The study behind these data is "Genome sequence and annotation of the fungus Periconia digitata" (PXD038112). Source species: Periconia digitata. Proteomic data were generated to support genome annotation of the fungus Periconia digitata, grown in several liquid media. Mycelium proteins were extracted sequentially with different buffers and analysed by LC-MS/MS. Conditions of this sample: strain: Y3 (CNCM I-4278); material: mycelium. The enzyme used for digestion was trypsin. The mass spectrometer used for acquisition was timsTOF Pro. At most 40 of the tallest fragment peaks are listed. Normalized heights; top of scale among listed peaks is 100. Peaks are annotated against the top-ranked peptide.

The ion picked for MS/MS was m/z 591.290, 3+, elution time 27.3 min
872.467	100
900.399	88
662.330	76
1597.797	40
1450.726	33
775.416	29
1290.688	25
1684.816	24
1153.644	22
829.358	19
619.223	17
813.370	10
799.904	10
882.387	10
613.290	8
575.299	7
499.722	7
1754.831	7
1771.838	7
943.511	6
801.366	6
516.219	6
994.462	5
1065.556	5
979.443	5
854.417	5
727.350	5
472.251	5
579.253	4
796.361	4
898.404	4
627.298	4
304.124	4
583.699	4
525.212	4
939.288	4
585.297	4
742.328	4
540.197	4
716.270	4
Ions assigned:
| m/z | ion |
|---|---|
| 872.467 | y8 |
| 900.399 | b8 |
| 662.330 | y6 |
| 1597.797 | y14 |
| 1450.726 | y13 |
| 775.416 | y7 |
| 1290.688 | y12 |
| 1684.816 | y15 |
| 1153.644 | y11 |
| 829.358 | b7 |
| 619.223 | b5 |
| 813.370 | b15++ |
| 882.387 | b8-H2O |
| 575.299 | y5 |
| 943.511 | y9 |
| 801.366 | a7 |
| 979.443 | b9-H2O |
| 472.251 | y9++ |
| 304.124 | b3-H2O |
| 585.297 | prec-H2O+++ |
| 716.270 | b6 |
Leading candidate: SSFC(+57.02)HPLAPLSADEIK
Estimated probability: 0.99
Elemental formula: C78H122N20O25S; Calculated monoisotopic mass: 1770.8611 Da; Bonds covered: 12 of 15; Species: Periconia digitata